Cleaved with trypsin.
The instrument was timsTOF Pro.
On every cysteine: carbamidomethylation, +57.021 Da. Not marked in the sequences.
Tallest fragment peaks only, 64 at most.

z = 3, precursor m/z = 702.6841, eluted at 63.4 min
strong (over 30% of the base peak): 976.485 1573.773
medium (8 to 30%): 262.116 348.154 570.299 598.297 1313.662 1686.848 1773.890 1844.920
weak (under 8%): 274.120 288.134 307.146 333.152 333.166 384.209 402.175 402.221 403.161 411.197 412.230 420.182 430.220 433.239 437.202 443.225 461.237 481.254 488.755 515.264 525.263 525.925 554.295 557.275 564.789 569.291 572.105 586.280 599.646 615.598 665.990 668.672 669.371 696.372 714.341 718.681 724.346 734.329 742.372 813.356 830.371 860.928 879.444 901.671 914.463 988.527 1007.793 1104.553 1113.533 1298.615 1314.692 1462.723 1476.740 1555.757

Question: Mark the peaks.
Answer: 586.28 (y4); 742.37 (y6 +GV); 879.44 (y7 +H); 976.49 (y8 +P); 488.76 (y8^2); 1113.53 (y9 +H); 557.28 (y9^2); 1313.66 (y11 +SL); 1476.74 (y12 +Y); 1573.77 (y13 +P); 1686.85 (y14 +I); 1773.89 (y15 +S); 1844.92 (y16 +A); 262.12 (b2 +NF); 333.15 (b3 +A); 420.18 (b4 +S); 1555.76 (y13-H2O); 914.46 (y16-NH3^2); 402.18 (b4-H2O); 403.16 (b4-NH3); 515.26 (b5-H2O); 348.15 (int. PYS); 461.24 (int. SIPY); 598.30 (int. PYSLH)

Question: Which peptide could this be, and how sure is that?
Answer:
- NFASIPYSLHPHGVFYEK (0.99)